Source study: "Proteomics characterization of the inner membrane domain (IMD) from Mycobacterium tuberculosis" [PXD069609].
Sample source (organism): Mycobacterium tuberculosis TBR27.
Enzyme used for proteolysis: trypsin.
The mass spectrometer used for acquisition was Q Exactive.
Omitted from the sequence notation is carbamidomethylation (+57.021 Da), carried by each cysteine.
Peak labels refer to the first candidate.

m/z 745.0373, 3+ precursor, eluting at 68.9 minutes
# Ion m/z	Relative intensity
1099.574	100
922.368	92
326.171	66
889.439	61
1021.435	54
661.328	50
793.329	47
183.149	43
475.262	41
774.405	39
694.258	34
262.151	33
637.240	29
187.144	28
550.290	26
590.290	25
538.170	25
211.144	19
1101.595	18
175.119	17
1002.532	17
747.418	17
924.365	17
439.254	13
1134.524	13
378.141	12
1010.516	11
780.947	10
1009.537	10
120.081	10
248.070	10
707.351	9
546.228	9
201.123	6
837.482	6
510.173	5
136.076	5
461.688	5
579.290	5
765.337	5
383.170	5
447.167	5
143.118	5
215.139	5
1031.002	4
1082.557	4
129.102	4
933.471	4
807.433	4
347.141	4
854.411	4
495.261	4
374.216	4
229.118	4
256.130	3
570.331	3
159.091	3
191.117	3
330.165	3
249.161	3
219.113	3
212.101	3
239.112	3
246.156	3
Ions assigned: 175.119 [y1]; 246.156 [y2]; 374.216 [y3]; 475.262 [y4]; 590.290 [y5]; 661.328 [y6]; 774.405 [y7]; 889.439 [y8]; 1002.532 [y9]; 1099.574 [y10]; 550.290 [y10^2]; 378.141 [b3]; 538.170 [b4]; 637.240 [b5]; 694.258 [b6]; 793.329 [b7]; 922.368 [b8]; 461.688 [b8^2]; 1021.435 [b9]; 1134.524 [b10]; 1082.557 [y10-NH3]; 510.173 [a4]; 765.337 [a7]; 183.149 [int. LP-CO]; 201.123 [int. VE-CO]; 211.144 [int. LP]; 229.118 [int. VE]; 326.171 [int. PLD]; 439.254 [int. EVLP]
Peptide: [Gln->pyro-Glu]-QEHCVGVEVLPLDLADTQAR, 99%
Modifications: cyclisation to pyroglutamate on the N-terminus
Mass error: +2.5 ppm
Matched intensity: 76%
Bonds covered: 17 of 19
Order not shown by the fragments: Q1-H3